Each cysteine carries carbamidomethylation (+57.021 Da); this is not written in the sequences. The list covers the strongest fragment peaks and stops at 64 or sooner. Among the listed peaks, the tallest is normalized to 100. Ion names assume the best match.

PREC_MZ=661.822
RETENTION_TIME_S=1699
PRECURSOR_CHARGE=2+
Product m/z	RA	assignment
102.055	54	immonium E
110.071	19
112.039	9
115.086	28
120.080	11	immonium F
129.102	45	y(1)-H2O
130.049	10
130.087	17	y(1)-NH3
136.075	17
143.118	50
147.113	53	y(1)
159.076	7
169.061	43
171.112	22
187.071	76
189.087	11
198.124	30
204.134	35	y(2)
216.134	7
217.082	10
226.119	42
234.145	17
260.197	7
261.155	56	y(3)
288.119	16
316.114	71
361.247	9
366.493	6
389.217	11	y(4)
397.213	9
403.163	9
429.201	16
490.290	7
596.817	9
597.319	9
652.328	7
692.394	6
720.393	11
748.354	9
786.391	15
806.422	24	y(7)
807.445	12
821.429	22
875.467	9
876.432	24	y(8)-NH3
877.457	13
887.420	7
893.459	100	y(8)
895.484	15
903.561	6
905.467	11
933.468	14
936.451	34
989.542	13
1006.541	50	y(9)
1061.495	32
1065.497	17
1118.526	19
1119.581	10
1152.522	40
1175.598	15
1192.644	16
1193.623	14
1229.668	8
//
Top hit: (carb)-SGELSNRFQGGK (confidence 99%)
Calculated mass: 1321.6375 Da
Share of listed intensity explained: 34%
Backbone bonds with an ion: 7 of 11
Looks chimeric with: GLSEDTTEETLK, charge 2, m/z 661.82; its peaks: b(2) 171.112, y(2) 260.197, y(3) 361.247, y(4) 490.290, y(7) 821.429, y(8) 936.451, y(9) 1065.497, y(10) 1152.522

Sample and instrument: The sample derives from Homo sapiens. The digest was prepared with trypsin. Ions fragmented via HCD.